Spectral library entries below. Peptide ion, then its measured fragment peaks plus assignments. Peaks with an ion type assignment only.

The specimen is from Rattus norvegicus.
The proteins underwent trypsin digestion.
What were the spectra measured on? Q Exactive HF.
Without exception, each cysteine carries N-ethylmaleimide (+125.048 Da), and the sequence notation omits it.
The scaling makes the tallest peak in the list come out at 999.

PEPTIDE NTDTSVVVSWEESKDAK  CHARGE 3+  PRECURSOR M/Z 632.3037
147.113 644 y1
159.091 398 W immonium
188.103 636 a2
200.139 275 y2-H2O
216.098 999 b2
218.150 652 y2
677.348 409 y6
806.389 475 y7
992.459 443 y8
1079.497 993 y9
1178.568 694 y10
1277.627 389 y11
Match probability: 99%

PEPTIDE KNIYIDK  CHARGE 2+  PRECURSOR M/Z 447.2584
84.081 999 K-NH3 immonium
86.097 207 L/I immonium
101.108 85 a1
129.102 705 y1-H2O
130.086 182 y1-NH3
136.075 94 Y immonium
147.113 283 y1
226.118 111 b2-NH3
244.128 37 y2-H2O
262.139 170 y2
339.202 41 b3-NH3
375.222 79 y3
391.197 81 internal NIY
438.744 51 precursor-NH3++
538.287 92 y4
651.371 42 y5
765.418 46 y6
Match probability: 99%

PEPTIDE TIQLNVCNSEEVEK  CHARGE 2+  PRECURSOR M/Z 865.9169
129.102 415 y1-H2O
130.086 139 y1-NH3
147.112 237 y1
187.143 999 a2
197.128 161 b2-H2O
214.155 222 internal IQ-CO
215.138 403 b2
242.149 284 internal IQ
258.143 130 y2-H2O
276.154 108 y2
343.197 587 b3
356.190 102 internal QLN
375.222 134 y3
504.264 205 y4
720.341 121 y6
749.842 166 y12-H2O++
834.388 152 y7
1062.434 534 y8
1161.495 214 y9
1275.546 423 y10
1388.625 272 y11
1499.654 101 y12-NH3
Match probability: 99%

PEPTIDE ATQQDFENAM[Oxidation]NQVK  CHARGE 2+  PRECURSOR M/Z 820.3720
120.081 467 F immonium
129.102 999 y1-H2O
130.086 297 y1-NH3
145.097 452 a2
147.112 721 y1
155.081 956 b2-H2O
212.103 376 internal TQ-H2O
230.113 377 internal TQ
246.180 351 y2
257.124 671 internal QQ
283.140 793 b3-H2O
488.280 684 y4
571.320 314 y5-CH4SO
635.317 372 y5
642.355 308 y6-CH4SO
706.355 568 y6
725.324 440 y12-H2O++
885.446 355 y8-CH4SO
949.432 789 y8
1032.503 489 y9-CH4SO
1096.508 699 y9
1147.542 492 y10-CH4SO
1211.544 862 y10
1275.594 290 y11-CH4SO
1322.563 397 y11-NH3
1339.587 334 y11
Match probability: 99%